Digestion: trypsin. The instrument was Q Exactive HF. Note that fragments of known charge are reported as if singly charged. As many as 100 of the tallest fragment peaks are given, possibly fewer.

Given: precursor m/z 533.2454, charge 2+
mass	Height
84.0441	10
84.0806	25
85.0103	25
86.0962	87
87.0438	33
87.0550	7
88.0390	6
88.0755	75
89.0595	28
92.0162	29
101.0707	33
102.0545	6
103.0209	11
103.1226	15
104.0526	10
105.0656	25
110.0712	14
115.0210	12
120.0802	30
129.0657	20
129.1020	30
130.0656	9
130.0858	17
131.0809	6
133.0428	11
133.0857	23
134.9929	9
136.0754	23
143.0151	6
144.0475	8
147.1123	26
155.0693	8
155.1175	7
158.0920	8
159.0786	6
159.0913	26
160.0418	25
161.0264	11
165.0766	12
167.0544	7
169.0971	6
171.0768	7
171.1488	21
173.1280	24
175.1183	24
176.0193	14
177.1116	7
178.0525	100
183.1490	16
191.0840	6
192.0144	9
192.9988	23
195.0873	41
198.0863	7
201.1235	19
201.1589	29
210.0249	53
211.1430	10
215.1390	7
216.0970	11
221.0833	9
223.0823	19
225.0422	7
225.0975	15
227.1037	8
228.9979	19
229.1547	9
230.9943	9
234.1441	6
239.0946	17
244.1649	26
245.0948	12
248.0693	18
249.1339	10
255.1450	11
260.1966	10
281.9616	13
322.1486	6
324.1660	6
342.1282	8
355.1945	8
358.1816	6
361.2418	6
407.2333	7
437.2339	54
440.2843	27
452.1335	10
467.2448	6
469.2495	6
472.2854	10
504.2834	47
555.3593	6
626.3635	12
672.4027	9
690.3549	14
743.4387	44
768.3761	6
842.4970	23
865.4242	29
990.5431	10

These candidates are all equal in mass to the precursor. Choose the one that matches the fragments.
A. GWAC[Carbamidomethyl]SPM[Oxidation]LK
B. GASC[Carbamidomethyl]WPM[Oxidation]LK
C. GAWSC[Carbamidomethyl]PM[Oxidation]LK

Answer: B (GASC[Carbamidomethyl]WPM[Oxidation]LK).

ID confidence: 0.99
Peak annotations:
84.0806	K-NH3 immonium
86.0962	L/I immonium
101.0707	a2
104.0526	M immonium
129.0657	b2
129.1020	y1-H2O
130.0858	y1-NH3
133.0428	C(cam) immonium
147.1123	y1
159.0913	W immonium
198.0863	b3-H2O
216.0970	b3
260.1966	y2
407.2333	y3
440.2843	y4-CH4SO
504.2834	y4
626.3635	y5-CH4SO
690.3549	y5